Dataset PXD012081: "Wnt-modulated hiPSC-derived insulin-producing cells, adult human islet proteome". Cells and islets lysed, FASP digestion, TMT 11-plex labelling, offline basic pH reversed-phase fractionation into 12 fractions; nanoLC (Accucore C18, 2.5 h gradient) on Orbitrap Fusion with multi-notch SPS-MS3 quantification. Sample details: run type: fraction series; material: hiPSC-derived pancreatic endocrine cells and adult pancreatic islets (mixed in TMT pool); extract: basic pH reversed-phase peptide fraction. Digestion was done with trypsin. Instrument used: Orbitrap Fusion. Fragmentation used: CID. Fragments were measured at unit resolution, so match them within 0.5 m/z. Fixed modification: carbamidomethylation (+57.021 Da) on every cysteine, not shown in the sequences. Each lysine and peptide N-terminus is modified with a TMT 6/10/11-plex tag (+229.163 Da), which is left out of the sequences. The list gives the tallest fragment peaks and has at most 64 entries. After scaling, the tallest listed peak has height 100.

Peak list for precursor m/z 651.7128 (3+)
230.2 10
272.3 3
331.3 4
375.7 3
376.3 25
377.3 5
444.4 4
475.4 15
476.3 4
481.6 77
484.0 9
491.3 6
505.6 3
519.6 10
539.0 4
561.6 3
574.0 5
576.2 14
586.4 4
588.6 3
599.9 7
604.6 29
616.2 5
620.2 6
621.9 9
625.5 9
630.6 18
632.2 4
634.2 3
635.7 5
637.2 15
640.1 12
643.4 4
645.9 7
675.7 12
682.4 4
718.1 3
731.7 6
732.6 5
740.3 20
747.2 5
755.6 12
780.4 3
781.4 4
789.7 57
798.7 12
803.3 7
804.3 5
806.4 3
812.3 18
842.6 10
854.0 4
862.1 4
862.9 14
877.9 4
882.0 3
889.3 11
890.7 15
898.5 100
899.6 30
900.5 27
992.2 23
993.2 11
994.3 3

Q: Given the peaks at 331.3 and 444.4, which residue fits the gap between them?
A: The interval measures 113.1 and matches leucine or isoleucine (L/I), residue mass 113.1.

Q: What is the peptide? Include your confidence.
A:
#1 TICSSVDKLDK	firm, 99%

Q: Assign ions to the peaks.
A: 376.3: y1, 491.3: y2, 481.6: y4^2, 539.0: y5^2, 588.6: y6^2, 632.2: y7^2, 755.6: y9^2, 812.3: y10^2, 331.3: b1, 444.4: b2, 789.7: b10^2, 604.6: y3 or b3, 675.7: y8^2 or b8^2, 377.3: y1 M+1

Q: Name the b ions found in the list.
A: b1, b2 and b10.

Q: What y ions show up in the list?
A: y1, y2, y4, y5, y6, y7, y9 and y10.

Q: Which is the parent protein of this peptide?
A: Histidine--tRNA ligase, cytoplasmic (HARS1, P12081), residues 233 to 243.

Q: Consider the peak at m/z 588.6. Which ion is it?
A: The identity of the m/z 588.6 peak is y6^2: the last 6 residues (VDKLDK), charge 2+.